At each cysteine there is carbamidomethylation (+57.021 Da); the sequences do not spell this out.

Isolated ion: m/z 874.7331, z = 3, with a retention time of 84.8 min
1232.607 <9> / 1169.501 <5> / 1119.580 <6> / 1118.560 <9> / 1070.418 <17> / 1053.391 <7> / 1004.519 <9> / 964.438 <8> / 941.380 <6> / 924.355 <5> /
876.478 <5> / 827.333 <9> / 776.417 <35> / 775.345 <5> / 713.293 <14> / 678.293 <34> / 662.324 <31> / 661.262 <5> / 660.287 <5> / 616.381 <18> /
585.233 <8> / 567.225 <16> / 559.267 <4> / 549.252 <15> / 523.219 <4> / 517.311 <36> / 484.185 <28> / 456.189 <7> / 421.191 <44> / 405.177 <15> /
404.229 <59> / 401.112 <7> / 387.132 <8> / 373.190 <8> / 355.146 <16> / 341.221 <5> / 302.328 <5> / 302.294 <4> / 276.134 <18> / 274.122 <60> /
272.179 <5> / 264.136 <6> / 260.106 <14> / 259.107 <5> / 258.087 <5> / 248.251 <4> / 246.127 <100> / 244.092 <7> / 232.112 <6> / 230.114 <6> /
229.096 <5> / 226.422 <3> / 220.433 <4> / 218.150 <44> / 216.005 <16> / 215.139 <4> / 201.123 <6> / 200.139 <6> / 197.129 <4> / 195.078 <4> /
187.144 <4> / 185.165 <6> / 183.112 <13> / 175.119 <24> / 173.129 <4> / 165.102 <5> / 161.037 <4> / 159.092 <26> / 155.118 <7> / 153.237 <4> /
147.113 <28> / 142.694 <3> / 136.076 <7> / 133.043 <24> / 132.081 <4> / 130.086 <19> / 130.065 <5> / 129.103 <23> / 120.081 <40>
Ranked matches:
  CLFQEPPCETQNNEVCVLWAK (99%)
Modifications: only the fixed ones; Molecular formula: C113H172N30O36S3; Monoisotopic mass: 2621.1713 Da; Precursor mass error: +2.4 ppm; Matched intensity: 74%; Bond coverage: 14 of 20; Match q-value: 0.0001; Protein's organism: Mus musculus; Order taken from the database: C1-L2, P7-Q11, E14-V15
Annotation: immonium F 120.081, y1-H2O 129.103, y1-NH3 130.086, a1 133.043, y1 147.113, immonium W 159.092, y2-H2O 200.139, y2-NH3 201.123, y2 218.150, internal TQ 230.114, internal VC-CO 232.112, internal NE 244.092, a2 246.127, internal VC 260.106, b2 274.122, internal FQ 276.134, internal PPC 355.146, internal CVL 373.190, internal PCE 387.132, y3 404.229, internal FQE 405.177, b3 421.191, internal EPPC 484.185, y4 517.311, b4 549.252, internal CVLW 559.267, internal PPCET 585.233, y5 616.381, b5-H2O 660.287, b5-NH3 661.262, b5 678.293, internal PPCETQ 713.293, b6 775.345, y6 776.417, y16-NH3^2 964.438, y8 1004.519, y9 1118.560, y10 1232.607

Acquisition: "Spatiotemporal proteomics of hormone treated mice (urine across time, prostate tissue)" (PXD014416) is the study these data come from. The sample comes from Mus musculus. The sample: material: prostate; treatment: untreated; time: 8 weeks. enzyme=trypsin. The spectra come from Q Exactive, and fragmentation was by HCD.